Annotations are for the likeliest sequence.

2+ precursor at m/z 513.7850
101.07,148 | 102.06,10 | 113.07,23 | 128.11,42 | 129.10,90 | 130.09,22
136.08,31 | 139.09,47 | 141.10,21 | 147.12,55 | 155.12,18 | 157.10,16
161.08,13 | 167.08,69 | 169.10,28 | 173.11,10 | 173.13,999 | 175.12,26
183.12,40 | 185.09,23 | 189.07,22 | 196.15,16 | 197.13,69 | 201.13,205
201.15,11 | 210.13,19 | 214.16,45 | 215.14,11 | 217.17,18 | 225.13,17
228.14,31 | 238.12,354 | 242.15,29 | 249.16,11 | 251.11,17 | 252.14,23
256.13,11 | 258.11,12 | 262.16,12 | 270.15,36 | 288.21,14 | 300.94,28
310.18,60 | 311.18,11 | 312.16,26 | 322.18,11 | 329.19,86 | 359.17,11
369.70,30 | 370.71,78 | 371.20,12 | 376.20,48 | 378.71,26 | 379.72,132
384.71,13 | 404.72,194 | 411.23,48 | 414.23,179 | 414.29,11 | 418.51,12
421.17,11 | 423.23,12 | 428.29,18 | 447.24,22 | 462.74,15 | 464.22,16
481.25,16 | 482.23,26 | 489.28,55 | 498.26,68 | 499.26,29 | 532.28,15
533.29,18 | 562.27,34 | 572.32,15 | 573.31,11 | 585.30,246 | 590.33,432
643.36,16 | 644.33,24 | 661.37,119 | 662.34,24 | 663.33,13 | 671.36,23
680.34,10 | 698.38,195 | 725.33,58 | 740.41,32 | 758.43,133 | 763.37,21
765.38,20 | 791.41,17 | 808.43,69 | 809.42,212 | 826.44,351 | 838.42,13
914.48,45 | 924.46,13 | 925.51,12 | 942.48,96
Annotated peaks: y1 +K (147.12); y2 +Y (310.18); y3 +T (411.23); y4 +S (498.26); y5 +S (585.30); y6 +I (698.38); y7 +Q (826.44); y8 +V (925.51); b2 +TV (201.13); b3 +Q (329.19); y1-H2O (129.10); y1-NH3 (130.09); y7-H2O (808.43); y7-NH3 (809.42); y7-H2O++ (404.72); b2-H2O (183.12); b3-H2O (311.18); b3-NH3 (312.16); a2 (173.13); int(QI-CO) (214.16); int(VQ) (228.14); int(QI) (242.15); immonium Q (101.07); immonium Y (136.08)
ID: TVQISSTYK 99%
Mods: none
Formula: C45H75N11O16
Theoretical neutral mass: 1025.5393 Da
Mass error: +15.7 ppm
Intensity explained: 52%
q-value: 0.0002
Taxon: Carnobacterium maltaromaticum
Observed mass: 1025.555 Da
Order not shown by the fragments: none

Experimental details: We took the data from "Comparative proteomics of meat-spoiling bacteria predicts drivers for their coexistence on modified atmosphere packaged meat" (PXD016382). Sample conditions: material: bacterial cells; medium: meat simulation medium; time: exponential growth phase. Peptides were produced with trypsin as the protease. Instrument = Q Exactive HF-X; fragmentation = HCD.